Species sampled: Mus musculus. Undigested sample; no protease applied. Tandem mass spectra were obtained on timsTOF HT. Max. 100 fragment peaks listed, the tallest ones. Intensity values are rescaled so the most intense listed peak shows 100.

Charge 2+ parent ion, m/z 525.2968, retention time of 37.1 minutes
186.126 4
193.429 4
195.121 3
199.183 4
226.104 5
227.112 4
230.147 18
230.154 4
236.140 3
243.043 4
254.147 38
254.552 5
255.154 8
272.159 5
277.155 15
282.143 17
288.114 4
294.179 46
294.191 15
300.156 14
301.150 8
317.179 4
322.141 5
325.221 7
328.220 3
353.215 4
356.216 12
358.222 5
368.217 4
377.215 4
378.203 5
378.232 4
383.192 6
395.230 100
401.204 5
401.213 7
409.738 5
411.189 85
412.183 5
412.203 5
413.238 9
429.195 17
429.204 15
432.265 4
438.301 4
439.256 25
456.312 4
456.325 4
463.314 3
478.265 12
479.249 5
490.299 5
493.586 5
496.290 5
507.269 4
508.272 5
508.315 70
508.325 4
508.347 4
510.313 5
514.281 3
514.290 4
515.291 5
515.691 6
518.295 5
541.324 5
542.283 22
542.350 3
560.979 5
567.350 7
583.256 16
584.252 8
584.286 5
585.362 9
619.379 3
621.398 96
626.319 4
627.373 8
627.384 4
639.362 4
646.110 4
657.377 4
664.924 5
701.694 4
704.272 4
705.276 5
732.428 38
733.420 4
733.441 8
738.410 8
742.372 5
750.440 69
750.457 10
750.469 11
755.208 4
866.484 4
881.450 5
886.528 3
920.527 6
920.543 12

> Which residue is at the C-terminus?
Phenylalanine, written F.

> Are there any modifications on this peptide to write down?
No.

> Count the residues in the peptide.
The peptide is 9 residues long.

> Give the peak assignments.
- y2 +KF, 294.179
- y3 +T, 395.230
- y4 +I, 508.315
- y5 +L, 621.398
- y6 +E, 750.440
- y7++ +I, 432.265
- y8 +G, 920.543
- b3 +EGI, 300.156
- b4 +E, 429.195
- b5 +L, 542.283
- y2-NH3, 277.155
- y3-H2O, 377.215
- y3-NH3, 378.203
- y4-H2O, 490.299
- y6-H2O, 732.428
- y6-NH3, 733.420
- b3-H2O, 282.143
- b4-H2O, 411.189
- b7-H2O, 738.410
- a3, 272.159
- a4, 401.204
- a5, 514.290
- internal IEL, 356.216
- internal GIEL, 413.238

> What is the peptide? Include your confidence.
EGIELITKF
Confidence in the match: 99%